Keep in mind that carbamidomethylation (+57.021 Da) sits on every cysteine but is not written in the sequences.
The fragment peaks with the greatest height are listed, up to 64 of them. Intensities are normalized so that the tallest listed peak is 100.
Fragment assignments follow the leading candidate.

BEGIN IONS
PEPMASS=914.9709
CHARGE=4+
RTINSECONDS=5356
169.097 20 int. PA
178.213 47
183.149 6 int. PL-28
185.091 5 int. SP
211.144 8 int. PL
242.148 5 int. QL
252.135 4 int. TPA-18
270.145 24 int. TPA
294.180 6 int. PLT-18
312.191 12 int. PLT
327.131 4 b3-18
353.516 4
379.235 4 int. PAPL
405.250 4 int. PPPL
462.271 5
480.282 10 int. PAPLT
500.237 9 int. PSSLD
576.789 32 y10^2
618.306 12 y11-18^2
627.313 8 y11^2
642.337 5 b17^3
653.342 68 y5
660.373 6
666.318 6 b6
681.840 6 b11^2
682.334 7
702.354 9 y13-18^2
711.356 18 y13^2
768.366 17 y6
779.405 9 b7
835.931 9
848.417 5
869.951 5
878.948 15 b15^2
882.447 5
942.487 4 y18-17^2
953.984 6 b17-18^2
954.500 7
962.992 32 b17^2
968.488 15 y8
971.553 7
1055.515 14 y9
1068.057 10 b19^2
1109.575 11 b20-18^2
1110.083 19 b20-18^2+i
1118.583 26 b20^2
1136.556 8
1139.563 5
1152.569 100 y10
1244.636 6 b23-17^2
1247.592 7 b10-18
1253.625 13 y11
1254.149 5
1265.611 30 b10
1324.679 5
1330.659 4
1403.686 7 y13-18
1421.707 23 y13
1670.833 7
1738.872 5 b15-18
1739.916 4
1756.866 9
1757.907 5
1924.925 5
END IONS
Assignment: ESQLAHIK[GG]DEPPPLSPAPLTPATPSSLDPFFSR
Reliability: very strong, 99%
Mods: a diglycine remnant of ubiquitin on K8; Chemical formula: C165H254N42O52; Monoisotopic mass: 3655.8522 Da; Bond coverage: 14 of 32; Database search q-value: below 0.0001; Organism: Homo sapiens; Measured neutral mass: 3655.854 Da

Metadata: The specimen is from Homo sapiens. Proteins were cut into peptides with trypsin. Acquisition: HCD on Orbitrap Fusion Lumos.